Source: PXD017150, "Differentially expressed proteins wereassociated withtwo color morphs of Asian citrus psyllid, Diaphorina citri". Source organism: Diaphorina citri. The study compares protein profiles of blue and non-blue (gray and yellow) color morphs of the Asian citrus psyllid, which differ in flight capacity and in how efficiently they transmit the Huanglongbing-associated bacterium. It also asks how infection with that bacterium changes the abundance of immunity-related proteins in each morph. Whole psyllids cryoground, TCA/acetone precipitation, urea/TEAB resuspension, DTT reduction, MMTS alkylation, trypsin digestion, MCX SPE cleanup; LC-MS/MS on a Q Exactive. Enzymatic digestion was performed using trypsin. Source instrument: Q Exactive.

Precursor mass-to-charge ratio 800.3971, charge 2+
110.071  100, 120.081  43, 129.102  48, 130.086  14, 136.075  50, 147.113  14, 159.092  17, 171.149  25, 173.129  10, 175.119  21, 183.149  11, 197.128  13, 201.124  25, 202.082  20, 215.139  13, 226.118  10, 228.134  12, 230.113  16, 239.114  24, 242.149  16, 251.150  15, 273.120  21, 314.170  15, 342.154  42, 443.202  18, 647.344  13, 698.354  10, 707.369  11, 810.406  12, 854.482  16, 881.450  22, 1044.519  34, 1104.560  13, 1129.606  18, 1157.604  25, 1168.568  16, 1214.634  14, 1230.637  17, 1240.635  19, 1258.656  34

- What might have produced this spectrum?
  YRDVLYAYITHW
Reliability: fairly confident, 90%

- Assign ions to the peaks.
  110.071 imm. H; 136.075 imm. Y; 159.092 imm. W; 197.128 int. IT-H2O; 215.139 int. IT; 239.114 int. TH; 342.154 y2; 443.202 y3; 647.344 b5; 698.354 b11++; 810.406 b6; 881.450 b7; 1044.519 b8; 1129.606 a9; 1157.604 b9; 1240.635 b10-H2O; 1258.656 b10